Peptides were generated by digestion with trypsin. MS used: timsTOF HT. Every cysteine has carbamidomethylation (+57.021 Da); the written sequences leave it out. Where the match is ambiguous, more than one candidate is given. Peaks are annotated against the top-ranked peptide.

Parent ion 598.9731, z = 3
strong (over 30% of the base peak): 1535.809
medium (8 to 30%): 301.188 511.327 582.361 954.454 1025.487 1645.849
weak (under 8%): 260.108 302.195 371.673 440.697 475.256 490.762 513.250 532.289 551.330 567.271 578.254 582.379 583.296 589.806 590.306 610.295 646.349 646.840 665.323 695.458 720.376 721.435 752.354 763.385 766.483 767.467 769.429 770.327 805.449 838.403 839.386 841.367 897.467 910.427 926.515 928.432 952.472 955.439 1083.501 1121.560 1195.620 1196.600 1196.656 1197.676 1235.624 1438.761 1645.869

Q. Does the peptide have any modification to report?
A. No, nothing to report.

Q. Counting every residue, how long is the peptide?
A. Peptide length = 16 residues.

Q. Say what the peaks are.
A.
301.188	y3 +PGK
511.327	y5 +PL
582.361	y6 +A
695.458	y7 +L
766.483	y8 +A
926.515	y9 +C
532.289	y10++ +H
589.806	y11++ +D
646.349	y12++ +I
1438.761	y13 +F
1535.809	y14 +P
260.108	b2 +MQ
1645.849	y15-H2O
513.250	int(FIDH)
770.327	int(PFIDHC)
590.306	y11++ M+1

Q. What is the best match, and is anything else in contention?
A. MQPFIDHCALAPLPGK - 99%

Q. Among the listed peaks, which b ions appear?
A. b2.

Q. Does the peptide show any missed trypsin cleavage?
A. None present.

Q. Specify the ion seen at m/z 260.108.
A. Assignment for m/z 260.108: b2, i.e. the first 2 residues (MQ), charge 1+.